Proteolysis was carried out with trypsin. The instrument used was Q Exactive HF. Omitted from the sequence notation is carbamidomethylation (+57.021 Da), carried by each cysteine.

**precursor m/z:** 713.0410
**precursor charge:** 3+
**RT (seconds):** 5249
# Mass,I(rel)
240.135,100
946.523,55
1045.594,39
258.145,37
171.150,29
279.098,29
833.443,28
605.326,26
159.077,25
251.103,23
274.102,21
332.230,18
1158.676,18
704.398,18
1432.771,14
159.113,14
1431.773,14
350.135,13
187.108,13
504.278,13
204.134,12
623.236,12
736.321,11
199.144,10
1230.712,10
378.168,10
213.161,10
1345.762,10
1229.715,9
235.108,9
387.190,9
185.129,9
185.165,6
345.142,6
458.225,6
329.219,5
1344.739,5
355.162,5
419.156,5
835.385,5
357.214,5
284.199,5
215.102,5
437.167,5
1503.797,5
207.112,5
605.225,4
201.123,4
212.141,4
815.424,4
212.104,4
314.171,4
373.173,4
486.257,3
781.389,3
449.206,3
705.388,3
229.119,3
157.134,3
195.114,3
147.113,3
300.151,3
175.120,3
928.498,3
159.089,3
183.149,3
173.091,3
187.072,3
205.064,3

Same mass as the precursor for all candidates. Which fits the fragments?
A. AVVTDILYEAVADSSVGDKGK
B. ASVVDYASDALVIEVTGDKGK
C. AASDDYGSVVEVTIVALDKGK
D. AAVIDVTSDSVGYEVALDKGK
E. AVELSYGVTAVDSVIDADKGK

B: ASVVDYASDALVIEVTGDKGK.

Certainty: 0.99
Interpreted peaks:
m/z 147.113: y1
m/z 157.134: int AL-CO
m/z 159.077: b2
m/z 171.150: int VV-CO
m/z 185.129: int AL
m/z 185.165: int LV-CO
m/z 187.072: int DA
m/z 187.108: y2-NH3
m/z 199.144: int VV
m/z 201.123: int VT
m/z 204.134: y2
m/z 207.112: int YA-CO
m/z 213.161: int LV
m/z 215.102: int VD
m/z 229.119: int EV
m/z 235.108: int YA
m/z 240.135: b3-H2O
m/z 251.103: int DY-CO
m/z 258.145: b3
m/z 274.102: int ASD
m/z 279.098: int DY
m/z 284.199: int ALV
m/z 314.171: int VVD
m/z 329.219: a4
m/z 332.230: y3
m/z 345.142: int ASDA
m/z 350.135: int DYA
m/z 357.214: b4
m/z 373.173: int VTGD
m/z 378.168: int VDY
m/z 387.190: int SDAL
m/z 437.167: int DYAS
m/z 449.206: int VDYA
m/z 504.278: y5
m/z 605.326: y6
m/z 704.398: y7
m/z 815.424: y8-H2O
m/z 833.443: y8
m/z 946.523: y9
m/z 1045.594: y10
m/z 1158.676: y11
m/z 1229.715: y12
m/z 1230.712: y12 13C
m/z 1344.739: y13
m/z 1431.773: y14
m/z 1432.771: y14 13C